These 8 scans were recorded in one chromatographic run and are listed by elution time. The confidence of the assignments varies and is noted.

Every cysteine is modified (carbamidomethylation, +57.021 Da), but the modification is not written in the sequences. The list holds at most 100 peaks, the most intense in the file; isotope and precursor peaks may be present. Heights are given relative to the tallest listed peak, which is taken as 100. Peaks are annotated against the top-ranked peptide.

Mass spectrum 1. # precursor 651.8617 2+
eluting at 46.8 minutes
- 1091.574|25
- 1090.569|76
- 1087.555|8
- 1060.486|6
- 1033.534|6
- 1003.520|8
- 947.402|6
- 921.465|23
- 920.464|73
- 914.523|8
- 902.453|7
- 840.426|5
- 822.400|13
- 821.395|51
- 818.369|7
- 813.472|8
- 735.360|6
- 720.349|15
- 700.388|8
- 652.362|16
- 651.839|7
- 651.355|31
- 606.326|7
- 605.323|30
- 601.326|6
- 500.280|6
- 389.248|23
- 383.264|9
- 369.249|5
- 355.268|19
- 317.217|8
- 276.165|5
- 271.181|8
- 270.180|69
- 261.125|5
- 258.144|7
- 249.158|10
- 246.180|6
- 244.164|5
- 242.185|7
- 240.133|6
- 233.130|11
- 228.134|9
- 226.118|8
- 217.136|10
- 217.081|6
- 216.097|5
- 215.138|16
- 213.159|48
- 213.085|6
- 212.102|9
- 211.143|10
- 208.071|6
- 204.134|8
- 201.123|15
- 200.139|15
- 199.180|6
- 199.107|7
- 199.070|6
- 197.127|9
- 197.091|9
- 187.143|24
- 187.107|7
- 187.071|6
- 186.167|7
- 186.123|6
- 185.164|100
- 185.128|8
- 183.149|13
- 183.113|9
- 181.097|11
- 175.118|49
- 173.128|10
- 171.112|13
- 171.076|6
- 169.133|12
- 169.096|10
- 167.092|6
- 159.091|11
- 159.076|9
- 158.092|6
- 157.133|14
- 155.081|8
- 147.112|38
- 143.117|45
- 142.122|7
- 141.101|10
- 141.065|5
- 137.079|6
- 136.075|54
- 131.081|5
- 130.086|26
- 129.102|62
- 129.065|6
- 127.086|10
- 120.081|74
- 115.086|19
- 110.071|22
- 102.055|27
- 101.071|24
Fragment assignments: 175.118 -> y1 +R, 500.280 -> y4 +PLD, 601.326 -> y5 +T, 700.388 -> y6 +V, 813.472 -> y7 +L, 914.523 -> y8 +T, 261.125 -> b2 +M[Oxidation]L, 158.092 -> y1-NH3, 197.127 -> b2-CH4SO, 233.130 -> a2, 101.071 -> Q immonium
What it could be: {"M[Oxidation]LQTLVTPLDR": "70%"}

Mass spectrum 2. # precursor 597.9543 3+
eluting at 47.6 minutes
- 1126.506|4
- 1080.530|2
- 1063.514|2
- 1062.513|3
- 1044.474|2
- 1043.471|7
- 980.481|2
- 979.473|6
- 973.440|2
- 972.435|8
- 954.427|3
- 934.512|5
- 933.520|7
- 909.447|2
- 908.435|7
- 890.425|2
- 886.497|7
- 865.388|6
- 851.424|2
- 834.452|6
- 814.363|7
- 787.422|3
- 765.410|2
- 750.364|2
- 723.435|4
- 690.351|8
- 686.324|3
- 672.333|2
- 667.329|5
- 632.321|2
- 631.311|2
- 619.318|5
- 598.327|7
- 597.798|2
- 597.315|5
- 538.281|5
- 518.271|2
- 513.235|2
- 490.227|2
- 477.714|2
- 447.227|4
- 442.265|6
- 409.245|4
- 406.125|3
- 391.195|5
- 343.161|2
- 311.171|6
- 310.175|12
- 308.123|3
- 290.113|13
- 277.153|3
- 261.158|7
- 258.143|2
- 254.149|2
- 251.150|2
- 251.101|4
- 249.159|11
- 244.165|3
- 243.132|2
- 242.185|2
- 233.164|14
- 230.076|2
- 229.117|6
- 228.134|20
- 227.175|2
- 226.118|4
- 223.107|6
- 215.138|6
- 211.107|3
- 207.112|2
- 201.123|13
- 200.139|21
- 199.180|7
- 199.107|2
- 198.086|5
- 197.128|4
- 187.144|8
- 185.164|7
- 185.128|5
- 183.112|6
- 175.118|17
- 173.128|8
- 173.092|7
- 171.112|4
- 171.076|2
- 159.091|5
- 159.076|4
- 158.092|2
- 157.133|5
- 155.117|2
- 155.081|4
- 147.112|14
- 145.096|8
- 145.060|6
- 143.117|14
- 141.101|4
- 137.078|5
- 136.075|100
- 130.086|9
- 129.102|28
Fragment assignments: 147.112 -> y1 +K, 310.175 -> y2 +Y, 409.245 -> y3 +V, 538.281 -> y4 +E, 667.329 -> y5 +E, 814.363 -> y6 +M[Oxidation], 972.435 -> y8 +GT, 1043.471 -> y9 +A, 686.324 -> y12++ +NIT, 145.060 -> b2 +GS, 308.123 -> b3 +Y, 129.102 -> y1-H2O, 130.086 -> y1-NH3, 750.364 -> y6-CH4SO, 908.435 -> y8-CH4SO, 954.427 -> y8-H2O, 477.714 -> y8-H2O++, 979.473 -> y9-CH4SO, 513.235 -> y9-H2O++, 1126.506 -> y10-H2O, 290.113 -> b3-H2O, 631.311 -> b6-NH3, 391.195 -> YLN internal, 406.125 -> M[Oxidation]EE internal, 442.265 -> LNIT internal, 136.075 -> Y immonium, 137.078 -> Y immonium isotope, 973.440 -> y8 isotope, 980.481 -> y9-CH4SO isotope, 1044.474 -> y9 isotope
What it could be: {"GSYLNITAGTM[Oxidation]EEVYK": "99%"}
Modified residues: oxidation on M11
Mass error: +0.8 ppm
Organism: Phaeodactylum tricornutum

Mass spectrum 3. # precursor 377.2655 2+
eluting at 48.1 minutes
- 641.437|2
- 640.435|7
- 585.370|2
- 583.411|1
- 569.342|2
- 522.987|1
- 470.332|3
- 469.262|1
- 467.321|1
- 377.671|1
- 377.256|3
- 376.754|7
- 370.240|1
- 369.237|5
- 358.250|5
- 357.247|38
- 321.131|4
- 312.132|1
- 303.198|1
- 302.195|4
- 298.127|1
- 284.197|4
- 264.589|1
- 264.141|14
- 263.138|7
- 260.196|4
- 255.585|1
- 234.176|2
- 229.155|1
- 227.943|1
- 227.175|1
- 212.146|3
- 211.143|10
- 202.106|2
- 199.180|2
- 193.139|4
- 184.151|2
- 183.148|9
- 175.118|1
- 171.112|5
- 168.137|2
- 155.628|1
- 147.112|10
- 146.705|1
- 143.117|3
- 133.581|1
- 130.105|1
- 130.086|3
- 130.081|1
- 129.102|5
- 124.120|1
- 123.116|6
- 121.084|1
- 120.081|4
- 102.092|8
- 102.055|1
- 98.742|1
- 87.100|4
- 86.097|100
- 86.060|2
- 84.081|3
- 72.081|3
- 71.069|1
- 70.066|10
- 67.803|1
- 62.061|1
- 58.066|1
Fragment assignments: 147.112 -> y1 +K, 260.196 -> y2 +L, 357.247 -> y3 +P, 470.332 -> y4 +I, 583.411 -> y5 +L, 640.435 -> y6 +G, 171.112 -> b2 +LG, 284.197 -> b3 +L, 129.102 -> y1-H2O, 130.086 -> y1-NH3, 143.117 -> a2, 183.148 -> IP-CO internal, 199.180 -> LI-CO internal, 211.143 -> IP internal, 227.175 -> LI internal, 70.066 -> P immonium, 84.081 -> K-NH3 immonium, 86.097 -> L/I immonium, 71.069 -> P immonium isotope, 87.100 -> L/I immonium isotope, 130.105 -> y1-H2O isotope, 184.151 -> IP-CO internal isotope, 212.146 -> IP internal isotope, 358.250 -> y3 isotope, 641.437 -> y6 isotope
What it could be: {"LGLIPLK": "75%", "ILGLPLK": "15%"}

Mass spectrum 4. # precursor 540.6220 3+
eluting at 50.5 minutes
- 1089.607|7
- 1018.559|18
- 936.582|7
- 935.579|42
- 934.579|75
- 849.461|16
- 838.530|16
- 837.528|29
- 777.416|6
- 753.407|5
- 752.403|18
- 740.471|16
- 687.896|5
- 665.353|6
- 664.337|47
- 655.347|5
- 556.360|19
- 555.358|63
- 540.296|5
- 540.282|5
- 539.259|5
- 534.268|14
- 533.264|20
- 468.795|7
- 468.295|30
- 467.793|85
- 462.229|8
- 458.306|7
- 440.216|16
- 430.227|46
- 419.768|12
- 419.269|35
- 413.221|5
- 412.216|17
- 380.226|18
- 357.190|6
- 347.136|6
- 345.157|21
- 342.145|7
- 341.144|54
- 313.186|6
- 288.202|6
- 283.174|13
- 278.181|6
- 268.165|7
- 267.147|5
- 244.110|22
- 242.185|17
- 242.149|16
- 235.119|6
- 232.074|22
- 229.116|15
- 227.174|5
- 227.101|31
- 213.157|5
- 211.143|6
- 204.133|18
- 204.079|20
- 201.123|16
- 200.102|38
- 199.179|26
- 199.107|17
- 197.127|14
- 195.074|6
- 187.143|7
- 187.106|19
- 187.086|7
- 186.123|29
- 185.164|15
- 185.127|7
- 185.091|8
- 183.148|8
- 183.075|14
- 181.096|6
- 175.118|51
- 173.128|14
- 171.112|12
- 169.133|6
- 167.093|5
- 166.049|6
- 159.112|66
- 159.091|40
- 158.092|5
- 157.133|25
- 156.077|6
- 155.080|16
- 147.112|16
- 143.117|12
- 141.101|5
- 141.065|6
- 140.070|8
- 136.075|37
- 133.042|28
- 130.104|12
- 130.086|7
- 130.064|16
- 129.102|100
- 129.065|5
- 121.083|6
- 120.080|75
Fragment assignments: 147.112 -> y1 +K, 204.133 -> y2 +G, 167.093 -> y3++ +E, 430.227 -> y4 +P, 664.337 -> y6 +PH, 777.416 -> y7 +L, 1018.559 -> y10 +GAL, 1089.607 -> y11 +A, 187.106 -> b2 +SV, 347.136 -> b3 +C, 129.102 -> y1-H2O, 130.086 -> y1-NH3, 186.123 -> y2-H2O, 412.216 -> y4-H2O, 159.112 -> a2, 133.042 -> C(cam) immonium, 130.104 -> y1-H2O isotope, 413.221 -> y4-H2O isotope
What it could be: {"SVCALAGALLPHPEGK": "98%"}
Modified residues: only the fixed ones
Mass error: -3.7 ppm
Organism: Phaeodactylum tricornutum
Probably mixed in: AQIGWVEPENVPPGKPGLLR/4 at m/z 540.05, with 175.118 -> y1, 200.102 -> b2, 288.202 -> y2, 313.186 -> b3, 458.306 -> y4, 555.358 -> y5, 655.347 -> b6, 740.471 -> y7, 837.528 -> y8, 934.579 -> y9

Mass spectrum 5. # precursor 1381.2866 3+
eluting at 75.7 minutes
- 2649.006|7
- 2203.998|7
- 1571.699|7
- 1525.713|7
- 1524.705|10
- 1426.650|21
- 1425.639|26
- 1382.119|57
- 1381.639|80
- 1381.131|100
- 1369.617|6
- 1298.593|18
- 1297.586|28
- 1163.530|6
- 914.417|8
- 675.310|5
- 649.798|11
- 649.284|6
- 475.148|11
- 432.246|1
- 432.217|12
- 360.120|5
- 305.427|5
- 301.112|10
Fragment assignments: nothing assigned
What it could be: no confident match

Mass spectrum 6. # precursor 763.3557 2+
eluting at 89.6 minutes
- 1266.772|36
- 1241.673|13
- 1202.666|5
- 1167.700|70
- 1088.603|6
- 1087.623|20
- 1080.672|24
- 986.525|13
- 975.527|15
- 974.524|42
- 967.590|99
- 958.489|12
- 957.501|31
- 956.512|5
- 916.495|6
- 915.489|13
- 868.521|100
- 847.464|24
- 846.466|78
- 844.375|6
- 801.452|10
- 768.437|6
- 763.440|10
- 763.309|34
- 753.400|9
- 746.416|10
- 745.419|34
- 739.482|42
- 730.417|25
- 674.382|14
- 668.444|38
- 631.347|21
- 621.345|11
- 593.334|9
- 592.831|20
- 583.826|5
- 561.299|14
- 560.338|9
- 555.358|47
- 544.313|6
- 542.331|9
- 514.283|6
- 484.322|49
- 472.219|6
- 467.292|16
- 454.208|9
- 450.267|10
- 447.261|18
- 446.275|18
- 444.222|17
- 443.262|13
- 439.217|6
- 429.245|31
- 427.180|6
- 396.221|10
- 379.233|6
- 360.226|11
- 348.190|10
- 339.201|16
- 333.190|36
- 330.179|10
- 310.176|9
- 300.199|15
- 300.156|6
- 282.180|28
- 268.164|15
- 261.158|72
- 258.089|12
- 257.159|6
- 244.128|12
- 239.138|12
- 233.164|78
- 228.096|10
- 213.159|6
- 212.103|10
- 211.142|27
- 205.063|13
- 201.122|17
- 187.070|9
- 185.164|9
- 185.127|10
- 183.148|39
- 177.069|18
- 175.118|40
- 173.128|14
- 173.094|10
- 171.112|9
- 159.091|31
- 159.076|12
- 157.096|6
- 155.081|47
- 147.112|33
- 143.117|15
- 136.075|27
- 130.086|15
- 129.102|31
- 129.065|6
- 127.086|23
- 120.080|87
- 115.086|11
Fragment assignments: nothing assigned
What it could be: unidentified

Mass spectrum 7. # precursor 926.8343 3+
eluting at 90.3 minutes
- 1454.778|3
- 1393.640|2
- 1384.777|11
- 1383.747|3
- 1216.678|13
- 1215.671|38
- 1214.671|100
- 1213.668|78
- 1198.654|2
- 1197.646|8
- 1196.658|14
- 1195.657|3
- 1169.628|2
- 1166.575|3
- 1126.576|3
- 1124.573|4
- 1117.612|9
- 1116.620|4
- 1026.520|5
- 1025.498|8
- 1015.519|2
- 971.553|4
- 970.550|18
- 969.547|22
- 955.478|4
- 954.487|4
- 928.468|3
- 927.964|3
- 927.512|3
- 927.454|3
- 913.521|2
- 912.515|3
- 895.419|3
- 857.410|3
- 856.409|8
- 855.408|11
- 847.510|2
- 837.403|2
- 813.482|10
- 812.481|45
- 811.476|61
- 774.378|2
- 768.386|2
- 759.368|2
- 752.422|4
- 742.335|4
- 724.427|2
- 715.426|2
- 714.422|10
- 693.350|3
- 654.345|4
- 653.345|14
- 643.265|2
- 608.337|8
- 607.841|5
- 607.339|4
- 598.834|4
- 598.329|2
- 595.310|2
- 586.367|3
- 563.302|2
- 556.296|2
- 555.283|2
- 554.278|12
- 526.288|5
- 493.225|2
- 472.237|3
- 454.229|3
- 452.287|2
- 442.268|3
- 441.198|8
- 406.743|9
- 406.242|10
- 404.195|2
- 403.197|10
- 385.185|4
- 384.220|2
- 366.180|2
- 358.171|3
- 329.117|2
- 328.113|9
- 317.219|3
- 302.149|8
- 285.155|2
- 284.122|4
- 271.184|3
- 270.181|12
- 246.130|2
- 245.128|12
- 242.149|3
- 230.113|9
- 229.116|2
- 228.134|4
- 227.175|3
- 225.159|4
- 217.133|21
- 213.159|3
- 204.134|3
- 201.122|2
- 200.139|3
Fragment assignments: 586.367 -> y5, 714.422 -> y7 +GA, 811.476 -> y8 +P, 406.242 -> y8++, 912.515 -> y9 +T, 969.547 -> y10 +G, 1116.620 -> y11 +F, 1213.668 -> y12 +P, 607.339 -> y12++, 1383.747 -> y14 +GL, 270.181 -> b3 +GLV, 472.237 -> b5 +SD, 1025.498 -> b10, 1124.573 -> b11 +V, 1195.657 -> y12-H2O, 1196.658 -> y12-NH3, 598.329 -> y12-H2O++, 598.834 -> y12-NH3++, 454.229 -> b5-H2O, 230.113 -> TAG internal, 242.149 -> AGL internal, 302.149 -> PFG internal, 328.113 -> DPD internal, 403.197 -> PFGT internal, 441.198 -> PDDL internal, 554.278 -> PDDLL internal, 653.345 -> PDDLLV internal, 271.184 -> b3 isotope, 329.117 -> DPD internal isotope, 406.743 -> y8++ isotope, 555.283 -> PDDLL internal isotope, 607.841 -> y12++ isotope, 654.345 -> PDDLLV internal isotope, 715.426 -> y7 isotope, 812.481 -> y8 isotope, 813.482 -> y8 2nd isotope, 913.521 -> y9 isotope, 970.550 -> y10 isotope, 971.553 -> y10 2nd isotope, 1214.671 -> y12 isotope, 1215.671 -> y12 2nd isotope, 1216.678 -> y12 3rd isotope
What it could be: {"GLVSDPDDLLVVTAGLPFGTPGAANIIR": "90%"}
Modified residues: none
Mass error: -5.5 ppm

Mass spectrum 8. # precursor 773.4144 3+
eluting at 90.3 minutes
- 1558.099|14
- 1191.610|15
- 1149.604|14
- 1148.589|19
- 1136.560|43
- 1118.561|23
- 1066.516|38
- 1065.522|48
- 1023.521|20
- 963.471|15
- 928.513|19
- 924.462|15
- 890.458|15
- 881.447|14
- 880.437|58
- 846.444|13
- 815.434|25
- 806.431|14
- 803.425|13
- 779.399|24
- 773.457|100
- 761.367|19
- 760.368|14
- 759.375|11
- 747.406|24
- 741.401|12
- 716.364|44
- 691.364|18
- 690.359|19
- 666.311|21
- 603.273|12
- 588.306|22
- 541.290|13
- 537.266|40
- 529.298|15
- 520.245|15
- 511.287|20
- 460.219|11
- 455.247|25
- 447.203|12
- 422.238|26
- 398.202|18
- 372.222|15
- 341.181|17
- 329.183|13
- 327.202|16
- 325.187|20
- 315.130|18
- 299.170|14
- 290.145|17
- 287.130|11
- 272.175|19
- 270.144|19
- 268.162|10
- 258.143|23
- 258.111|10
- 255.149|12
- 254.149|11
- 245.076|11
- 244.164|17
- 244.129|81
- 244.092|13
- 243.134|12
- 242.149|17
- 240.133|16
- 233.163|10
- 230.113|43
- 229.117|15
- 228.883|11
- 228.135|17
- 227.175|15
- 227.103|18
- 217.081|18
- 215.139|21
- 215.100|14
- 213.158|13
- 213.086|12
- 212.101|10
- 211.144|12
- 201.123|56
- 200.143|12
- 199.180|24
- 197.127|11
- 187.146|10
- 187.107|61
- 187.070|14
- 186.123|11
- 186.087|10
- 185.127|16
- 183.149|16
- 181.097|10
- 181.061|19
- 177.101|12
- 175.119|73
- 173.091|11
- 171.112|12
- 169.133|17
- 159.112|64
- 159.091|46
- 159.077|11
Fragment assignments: 422.238 -> y3 +FQK, 537.266 -> y4 +D, 666.311 -> y5 +E, 779.399 -> y6 +L, 880.437 -> y7 +T, 1065.522 -> y9 +GQ, 1136.560 -> y10 +A, 187.107 -> b2 +SV, 529.298 -> b6, 258.143 -> y2-NH3, 520.245 -> y4-NH3, 1118.561 -> y10-H2O, 270.144 -> b3-H2O, 341.181 -> b4-H2O, 398.202 -> b5-H2O, 511.287 -> b6-H2O, 159.112 -> a2, 212.101 -> TAG-H2O internal, 230.113 -> TAG internal, 242.149 -> AGI internal, 258.111 -> AAD internal, 315.130 -> GAAD internal, 329.183 -> VTAG internal, 881.447 -> y7 isotope, 1066.516 -> y9 isotope
What it could be: {"SVTAGIILGAADLAGQTLEDFQK": "90%"}
Modified residues: none
Mass error: +2.1 ppm
Organism: Phaeodactylum tricornutum

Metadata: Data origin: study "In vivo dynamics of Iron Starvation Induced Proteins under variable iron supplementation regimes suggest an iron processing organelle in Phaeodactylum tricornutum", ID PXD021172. Organism(s): Phaeodactylum tricornutum. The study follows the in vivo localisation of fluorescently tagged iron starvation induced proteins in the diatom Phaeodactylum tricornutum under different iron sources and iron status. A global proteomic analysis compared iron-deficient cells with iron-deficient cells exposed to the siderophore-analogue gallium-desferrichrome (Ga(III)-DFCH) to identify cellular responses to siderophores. Sample details: material: cells. Digest: trypsin. Spectrometer: Q Exactive Plus.